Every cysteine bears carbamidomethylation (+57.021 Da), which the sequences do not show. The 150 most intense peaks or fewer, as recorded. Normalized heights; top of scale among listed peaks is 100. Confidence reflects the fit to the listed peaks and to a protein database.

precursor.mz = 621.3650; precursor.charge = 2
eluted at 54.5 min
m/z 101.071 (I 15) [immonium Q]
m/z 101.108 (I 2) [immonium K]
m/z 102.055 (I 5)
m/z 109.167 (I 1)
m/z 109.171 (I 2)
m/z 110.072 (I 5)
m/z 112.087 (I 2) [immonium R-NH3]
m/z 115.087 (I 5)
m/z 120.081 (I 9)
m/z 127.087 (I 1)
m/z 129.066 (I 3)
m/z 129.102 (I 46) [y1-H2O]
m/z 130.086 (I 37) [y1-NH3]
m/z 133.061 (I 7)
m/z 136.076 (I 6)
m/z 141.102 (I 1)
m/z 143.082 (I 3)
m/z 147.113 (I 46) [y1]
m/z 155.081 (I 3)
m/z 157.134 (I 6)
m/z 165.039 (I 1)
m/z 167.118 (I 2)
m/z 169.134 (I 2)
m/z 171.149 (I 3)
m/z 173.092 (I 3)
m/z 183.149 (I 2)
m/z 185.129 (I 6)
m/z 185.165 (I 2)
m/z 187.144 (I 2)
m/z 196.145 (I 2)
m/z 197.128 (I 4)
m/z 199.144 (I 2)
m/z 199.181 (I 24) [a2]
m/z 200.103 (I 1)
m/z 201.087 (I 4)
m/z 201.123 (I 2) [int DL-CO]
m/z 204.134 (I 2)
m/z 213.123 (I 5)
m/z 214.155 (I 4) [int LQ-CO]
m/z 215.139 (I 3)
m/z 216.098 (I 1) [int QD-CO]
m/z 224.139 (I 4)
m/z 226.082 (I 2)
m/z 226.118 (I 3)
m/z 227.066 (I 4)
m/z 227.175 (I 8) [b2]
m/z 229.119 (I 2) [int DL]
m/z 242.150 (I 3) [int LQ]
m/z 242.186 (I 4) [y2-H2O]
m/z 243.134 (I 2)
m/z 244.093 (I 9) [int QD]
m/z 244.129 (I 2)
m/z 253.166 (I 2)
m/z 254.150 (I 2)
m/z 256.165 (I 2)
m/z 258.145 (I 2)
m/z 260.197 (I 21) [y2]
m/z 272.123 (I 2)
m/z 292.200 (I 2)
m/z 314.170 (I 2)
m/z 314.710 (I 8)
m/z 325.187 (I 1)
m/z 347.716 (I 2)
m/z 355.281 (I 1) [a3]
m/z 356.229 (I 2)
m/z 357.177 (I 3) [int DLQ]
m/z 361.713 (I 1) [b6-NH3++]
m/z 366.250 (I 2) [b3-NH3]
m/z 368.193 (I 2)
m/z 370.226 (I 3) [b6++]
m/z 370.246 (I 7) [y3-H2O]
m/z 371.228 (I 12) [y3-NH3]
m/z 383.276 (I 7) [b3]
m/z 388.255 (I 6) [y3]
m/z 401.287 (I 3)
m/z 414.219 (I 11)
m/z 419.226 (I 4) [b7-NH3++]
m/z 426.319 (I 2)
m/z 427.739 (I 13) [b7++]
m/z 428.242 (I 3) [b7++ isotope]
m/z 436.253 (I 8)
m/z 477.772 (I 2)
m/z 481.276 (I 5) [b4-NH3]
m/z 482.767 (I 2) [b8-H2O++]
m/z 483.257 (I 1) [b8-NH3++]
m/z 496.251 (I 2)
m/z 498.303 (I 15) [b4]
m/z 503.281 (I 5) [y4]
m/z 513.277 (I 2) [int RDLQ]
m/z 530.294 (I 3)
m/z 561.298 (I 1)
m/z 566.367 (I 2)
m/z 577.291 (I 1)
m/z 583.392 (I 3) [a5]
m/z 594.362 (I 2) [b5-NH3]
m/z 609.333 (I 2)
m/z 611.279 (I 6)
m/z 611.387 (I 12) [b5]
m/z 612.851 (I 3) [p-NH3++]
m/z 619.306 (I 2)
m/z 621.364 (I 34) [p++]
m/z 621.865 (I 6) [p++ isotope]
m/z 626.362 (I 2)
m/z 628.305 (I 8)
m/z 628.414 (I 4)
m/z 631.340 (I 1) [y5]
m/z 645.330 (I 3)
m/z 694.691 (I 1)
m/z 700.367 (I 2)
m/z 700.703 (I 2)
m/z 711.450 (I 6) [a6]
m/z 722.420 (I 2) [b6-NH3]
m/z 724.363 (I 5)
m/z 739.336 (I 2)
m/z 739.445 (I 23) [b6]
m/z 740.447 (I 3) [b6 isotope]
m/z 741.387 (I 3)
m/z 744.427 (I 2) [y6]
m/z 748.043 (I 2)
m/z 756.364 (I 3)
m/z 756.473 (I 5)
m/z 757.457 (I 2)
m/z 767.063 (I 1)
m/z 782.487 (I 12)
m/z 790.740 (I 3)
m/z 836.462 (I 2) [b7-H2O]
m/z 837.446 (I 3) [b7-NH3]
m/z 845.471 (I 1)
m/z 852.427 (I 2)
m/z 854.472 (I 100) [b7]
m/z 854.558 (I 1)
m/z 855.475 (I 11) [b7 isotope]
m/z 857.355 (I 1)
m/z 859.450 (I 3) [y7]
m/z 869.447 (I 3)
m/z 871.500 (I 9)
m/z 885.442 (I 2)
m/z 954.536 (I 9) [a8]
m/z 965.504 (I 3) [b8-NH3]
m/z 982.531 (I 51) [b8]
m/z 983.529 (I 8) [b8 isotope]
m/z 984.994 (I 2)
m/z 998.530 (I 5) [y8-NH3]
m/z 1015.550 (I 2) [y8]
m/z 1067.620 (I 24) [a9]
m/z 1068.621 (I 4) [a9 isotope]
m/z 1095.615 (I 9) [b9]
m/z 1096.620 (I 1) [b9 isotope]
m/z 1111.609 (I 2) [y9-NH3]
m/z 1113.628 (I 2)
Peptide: LIRDLQDQLK
Chance of being right: 99%
Other possibilities: none close
Mods: none | Monoisotopic mass: 1240.7139 Da | Error: +1.2 ppm | Bonds covered: 8 of 9 | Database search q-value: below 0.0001 | From protein: Golgi membrane protein 1 (Golm1, Q91XA2) | Neutral mass: 1240.715 Da | Residues the ladder does not order: none

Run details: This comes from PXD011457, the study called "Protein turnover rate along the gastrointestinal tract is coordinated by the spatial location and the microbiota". In terms of species, the sample is from Mus musculus. Experimental condition: fraction: SAX fraction pH 11. Peptides were produced with trypsin as the protease. Ion dissociation was performed by HCD.